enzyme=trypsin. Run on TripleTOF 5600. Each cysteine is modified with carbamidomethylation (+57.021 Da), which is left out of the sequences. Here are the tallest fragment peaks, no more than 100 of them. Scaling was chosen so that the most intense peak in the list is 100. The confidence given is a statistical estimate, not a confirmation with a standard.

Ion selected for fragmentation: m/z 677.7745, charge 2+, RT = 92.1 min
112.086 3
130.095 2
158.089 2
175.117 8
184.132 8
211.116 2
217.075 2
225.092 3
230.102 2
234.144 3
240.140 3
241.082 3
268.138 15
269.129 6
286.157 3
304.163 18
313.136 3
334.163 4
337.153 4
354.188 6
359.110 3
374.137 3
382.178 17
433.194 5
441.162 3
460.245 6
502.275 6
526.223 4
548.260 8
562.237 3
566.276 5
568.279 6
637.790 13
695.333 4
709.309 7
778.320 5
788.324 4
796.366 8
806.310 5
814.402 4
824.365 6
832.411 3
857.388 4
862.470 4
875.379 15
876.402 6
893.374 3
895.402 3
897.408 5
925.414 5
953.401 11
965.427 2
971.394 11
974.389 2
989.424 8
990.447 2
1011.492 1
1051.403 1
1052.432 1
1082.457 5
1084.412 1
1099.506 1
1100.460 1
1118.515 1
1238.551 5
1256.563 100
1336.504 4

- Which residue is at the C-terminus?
  Arginine, R.

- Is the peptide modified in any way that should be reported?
  Yes, the following: cyclisation to pyroglutamate on the N-terminus and phosphorylation on S5.

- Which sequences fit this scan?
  {"(pyro)-QRNPS(ph)FEEER": "99%"}

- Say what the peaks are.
    112.086 imm R-NH3
  158.089 y1-NH3+
  175.117 y1+
  240.140 a2+
  268.138 b2+
  304.163 y2+
  354.188 a3+
  382.178 b3+
  433.194 y3+
  548.260 b5-H3PO4+
  562.237 y4+
  695.333 b6-H3PO4+
  709.309 y5+
  778.320 y6-H3PO4+
  824.365 b7-H3PO4+
  875.379 y7-H3PO4+
  953.401 b8-H3PO4+
  989.424 y8-H3PO4+
  1051.403 b8+
  1082.457 b9-H3PO4+

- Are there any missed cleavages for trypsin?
  1, on the C-terminal side of R2.

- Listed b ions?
  b2, b3 and b8.

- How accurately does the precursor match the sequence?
  From the calculated m/z, 677.7748, an error of -0.5 ppm follows.

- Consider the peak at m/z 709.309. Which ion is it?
  That peak, m/z 709.309, is y5+: the last 5 residues (FEEER), charge 1+.